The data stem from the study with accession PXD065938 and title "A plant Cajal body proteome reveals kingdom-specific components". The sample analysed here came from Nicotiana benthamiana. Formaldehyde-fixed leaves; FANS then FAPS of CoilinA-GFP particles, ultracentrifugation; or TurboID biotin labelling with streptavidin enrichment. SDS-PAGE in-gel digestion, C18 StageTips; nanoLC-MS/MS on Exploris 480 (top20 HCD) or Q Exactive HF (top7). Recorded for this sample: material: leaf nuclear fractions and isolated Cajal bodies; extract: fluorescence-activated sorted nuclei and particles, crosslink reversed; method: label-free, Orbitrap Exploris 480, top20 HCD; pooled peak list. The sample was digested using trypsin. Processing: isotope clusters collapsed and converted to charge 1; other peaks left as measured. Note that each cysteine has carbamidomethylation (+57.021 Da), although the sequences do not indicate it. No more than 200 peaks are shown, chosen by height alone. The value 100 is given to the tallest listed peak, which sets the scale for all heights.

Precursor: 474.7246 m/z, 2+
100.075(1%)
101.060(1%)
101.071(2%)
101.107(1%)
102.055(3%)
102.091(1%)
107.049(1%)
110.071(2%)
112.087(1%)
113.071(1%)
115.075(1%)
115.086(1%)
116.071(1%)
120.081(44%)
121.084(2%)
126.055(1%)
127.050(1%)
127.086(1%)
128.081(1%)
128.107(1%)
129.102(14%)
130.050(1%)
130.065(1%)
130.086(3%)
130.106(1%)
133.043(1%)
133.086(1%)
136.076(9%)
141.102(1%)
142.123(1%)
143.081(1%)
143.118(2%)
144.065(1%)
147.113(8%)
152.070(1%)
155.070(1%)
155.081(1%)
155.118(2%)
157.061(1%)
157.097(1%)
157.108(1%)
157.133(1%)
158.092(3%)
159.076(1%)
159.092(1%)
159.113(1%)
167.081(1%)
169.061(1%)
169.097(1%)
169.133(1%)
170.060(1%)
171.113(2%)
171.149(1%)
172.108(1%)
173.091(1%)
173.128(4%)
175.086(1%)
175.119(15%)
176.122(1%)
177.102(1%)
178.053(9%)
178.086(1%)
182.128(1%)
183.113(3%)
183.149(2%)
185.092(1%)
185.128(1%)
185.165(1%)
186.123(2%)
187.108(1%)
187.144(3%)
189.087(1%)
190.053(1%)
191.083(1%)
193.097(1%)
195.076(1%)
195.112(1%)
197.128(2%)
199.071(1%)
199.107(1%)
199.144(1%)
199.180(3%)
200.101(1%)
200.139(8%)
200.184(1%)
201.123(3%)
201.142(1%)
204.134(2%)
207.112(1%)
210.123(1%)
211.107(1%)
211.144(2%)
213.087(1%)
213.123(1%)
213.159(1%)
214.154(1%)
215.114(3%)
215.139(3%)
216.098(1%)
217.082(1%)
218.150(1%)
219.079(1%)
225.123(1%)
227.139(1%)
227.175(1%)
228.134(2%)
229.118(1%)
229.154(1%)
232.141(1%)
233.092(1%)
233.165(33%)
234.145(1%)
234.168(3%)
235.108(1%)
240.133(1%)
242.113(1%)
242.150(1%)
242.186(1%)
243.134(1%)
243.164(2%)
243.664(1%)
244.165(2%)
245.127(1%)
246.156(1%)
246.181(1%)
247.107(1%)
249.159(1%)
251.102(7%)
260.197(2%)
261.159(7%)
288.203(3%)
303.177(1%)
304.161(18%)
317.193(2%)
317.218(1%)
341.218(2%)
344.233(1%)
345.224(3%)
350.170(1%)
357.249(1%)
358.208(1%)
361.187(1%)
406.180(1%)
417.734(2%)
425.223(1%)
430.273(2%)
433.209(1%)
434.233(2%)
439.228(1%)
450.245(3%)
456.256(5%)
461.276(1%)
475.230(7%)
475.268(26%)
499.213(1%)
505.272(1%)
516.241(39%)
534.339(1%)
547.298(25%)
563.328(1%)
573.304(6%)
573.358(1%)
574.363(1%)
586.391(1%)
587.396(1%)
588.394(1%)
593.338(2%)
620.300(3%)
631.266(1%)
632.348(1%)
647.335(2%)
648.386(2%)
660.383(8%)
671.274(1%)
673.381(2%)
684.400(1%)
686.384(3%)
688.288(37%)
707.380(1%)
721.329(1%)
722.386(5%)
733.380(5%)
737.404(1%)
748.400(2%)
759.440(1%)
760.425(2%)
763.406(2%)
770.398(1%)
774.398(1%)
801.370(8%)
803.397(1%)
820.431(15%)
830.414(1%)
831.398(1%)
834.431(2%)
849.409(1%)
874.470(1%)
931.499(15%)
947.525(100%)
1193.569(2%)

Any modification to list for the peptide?
Nope.

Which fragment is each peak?
175.119 [y1 +R], 304.161 [y2 +E], 516.241 [y4 +PD], 631.266 [y5 +D], 688.288 [y6 +G], 801.370 [y7 +L], 261.159 [b2 +FL], 433.209 [b4 +GD], 157.108 [y1-H2O], 158.092 [y1-NH3], 499.213 [y4-NH3], 233.165 [a2], 102.055 [immonium E], 112.087 [immonium R-NH3], 120.081 [immonium F], 121.084 [immonium F isotope], 176.122 [y1 isotope], 234.168 [a2 isotope]

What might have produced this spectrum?
FLGDPDER
Probability: 0.99

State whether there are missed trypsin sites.
Zero missed sites.